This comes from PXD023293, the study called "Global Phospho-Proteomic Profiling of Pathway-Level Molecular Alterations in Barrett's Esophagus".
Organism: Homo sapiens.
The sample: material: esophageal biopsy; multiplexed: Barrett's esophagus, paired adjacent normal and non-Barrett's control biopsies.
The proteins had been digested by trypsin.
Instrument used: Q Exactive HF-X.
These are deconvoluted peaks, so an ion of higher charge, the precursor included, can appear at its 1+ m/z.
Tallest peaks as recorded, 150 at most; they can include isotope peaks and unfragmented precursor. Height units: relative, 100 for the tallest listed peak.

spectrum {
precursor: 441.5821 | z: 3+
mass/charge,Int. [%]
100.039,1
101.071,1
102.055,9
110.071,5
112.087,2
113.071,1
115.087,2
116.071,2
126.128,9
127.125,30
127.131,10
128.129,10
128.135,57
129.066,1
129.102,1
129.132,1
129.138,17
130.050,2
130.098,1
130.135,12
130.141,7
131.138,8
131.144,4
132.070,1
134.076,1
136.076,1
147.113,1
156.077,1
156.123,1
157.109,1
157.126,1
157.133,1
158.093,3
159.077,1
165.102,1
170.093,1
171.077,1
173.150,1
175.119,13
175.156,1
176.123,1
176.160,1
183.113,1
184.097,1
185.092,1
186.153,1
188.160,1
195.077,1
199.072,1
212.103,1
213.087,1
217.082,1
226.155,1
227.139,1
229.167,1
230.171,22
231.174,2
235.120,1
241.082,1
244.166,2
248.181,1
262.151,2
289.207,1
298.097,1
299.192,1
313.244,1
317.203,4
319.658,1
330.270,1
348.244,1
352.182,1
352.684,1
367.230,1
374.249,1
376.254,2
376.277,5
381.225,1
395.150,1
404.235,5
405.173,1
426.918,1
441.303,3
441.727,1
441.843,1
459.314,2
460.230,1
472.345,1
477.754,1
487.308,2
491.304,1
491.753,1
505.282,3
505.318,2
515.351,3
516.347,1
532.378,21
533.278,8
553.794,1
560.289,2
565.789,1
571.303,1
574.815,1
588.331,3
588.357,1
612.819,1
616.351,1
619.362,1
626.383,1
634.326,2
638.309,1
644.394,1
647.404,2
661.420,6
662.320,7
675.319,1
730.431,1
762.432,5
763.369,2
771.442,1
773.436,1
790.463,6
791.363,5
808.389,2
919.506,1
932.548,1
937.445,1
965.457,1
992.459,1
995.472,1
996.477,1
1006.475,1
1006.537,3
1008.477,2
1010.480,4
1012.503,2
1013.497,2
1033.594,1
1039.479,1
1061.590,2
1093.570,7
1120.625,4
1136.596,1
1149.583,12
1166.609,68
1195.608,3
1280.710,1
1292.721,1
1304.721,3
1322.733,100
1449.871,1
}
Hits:
1) [TMT6plex]-SSEEEK[TMT6plex]R, 99%
Modified residues: a TMT 6/10/11-plex tag on the N-terminus and a TMT 6/10/11-plex tag on K6 | Molecular formula: C49[13C]8H97N13[15N]2O20 | Monoisotopic mass: 1321.7243 Da | Precursor error: +0.1 ppm | Intensity explained: 65% | Protein's organism: Homo sapiens | Observed mass: 1321.724 Da | Residues whose order the peaks leave open: none
Labelled peaks: y(1) 175.119 | y(2) 532.378 | y(3) 661.420 | y(4) 790.463 | y(5) 919.506 | y(6) 1006.537 | b(1) 317.203 | b(2) 404.235 | b(3) 533.278 | b(4) 662.320 | b(5) 791.363 | b(6)++ 574.815 | y(1)-H2O 157.109 | y(1)-NH3 158.093 | y(2)-NH3 515.351 | y(3)-NH3 644.394 | y(4)-NH3 773.436 | a(1) 289.207 | a(3) 505.282 | a(4) 634.326 | a(5) 763.369 | precursor 1322.733 | int. EEK[TMT6plex] 616.351 | E immonium 102.055 | R-NH3 immonium 112.087 | intact tag 230.171 | reporter ion 126.128 | reporter ion 127.125 | reporter ion 127.131 | reporter ion 128.129 | reporter ion 128.135 | reporter ion 129.132 | reporter ion 129.138 | reporter ion 130.135 | reporter ion 130.141 | reporter ion 131.138 | reporter ion 131.144 | y(1) M+1 176.123 | intact tag M+1 231.174